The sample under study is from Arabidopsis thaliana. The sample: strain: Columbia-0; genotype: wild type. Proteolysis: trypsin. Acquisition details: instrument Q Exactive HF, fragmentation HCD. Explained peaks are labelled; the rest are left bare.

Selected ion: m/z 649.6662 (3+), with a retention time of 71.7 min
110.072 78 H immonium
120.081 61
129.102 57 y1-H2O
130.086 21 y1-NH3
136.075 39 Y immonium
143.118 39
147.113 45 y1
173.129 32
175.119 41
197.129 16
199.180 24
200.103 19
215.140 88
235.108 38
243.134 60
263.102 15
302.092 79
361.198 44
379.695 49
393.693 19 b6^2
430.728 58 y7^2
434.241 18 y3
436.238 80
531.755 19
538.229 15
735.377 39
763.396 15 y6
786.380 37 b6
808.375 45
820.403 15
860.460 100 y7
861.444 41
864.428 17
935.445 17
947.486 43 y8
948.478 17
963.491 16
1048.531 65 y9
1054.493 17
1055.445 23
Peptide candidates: {"HYKDELLTSPSEITWK": "high, 90%"}
Molecular formula: C89H135N21O28
Theoretical neutral mass: 1945.9785 Da
Bond coverage: 7 of 15
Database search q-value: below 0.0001
Neutral mass: 1945.977 Da